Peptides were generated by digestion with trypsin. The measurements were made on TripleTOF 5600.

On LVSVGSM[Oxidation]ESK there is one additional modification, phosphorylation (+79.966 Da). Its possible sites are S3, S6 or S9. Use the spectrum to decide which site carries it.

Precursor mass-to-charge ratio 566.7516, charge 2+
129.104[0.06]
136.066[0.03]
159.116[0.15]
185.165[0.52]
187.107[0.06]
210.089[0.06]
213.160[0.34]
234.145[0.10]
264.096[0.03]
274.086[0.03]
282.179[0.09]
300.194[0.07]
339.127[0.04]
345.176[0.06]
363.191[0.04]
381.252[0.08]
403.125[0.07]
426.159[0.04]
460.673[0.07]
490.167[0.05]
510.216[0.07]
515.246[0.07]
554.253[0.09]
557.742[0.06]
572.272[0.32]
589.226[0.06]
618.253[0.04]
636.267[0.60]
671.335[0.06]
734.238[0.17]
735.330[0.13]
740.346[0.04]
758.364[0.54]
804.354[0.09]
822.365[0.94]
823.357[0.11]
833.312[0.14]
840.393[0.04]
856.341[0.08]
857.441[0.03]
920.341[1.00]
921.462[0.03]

LVSVGS[Phospho]M[Oxidation]ESK, modified at S6. The ions b3 at 300.194, y6 at 734.238 and y7 at 833.312 fit S6 and not S3. The evidence from y2 at 234.145 and y3 at 363.191 fits S6 and not S9.

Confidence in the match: 0.95
Peak annotations: y8 = 920.34 | y8-H3PO4 = 822.37 | y6-H3PO4 = 636.27 | a2 = 185.17 | b2 = 213.16 | y6 = 734.24 | y7 = 833.31 | y7-H3PO4 = 735.33 | y2 = 234.15 | b3-H2O = 282.18 | y8-CH4SO = 856.34 | b4-H2O = 381.25 | y4 = 510.22 | b3 = 300.19 | y8++ = 460.67 | precursor-H2O++ = 557.74 | y1-H2O = 129.10 | int VS = 187.11 | y3-H2O = 345.18 | y3 = 363.19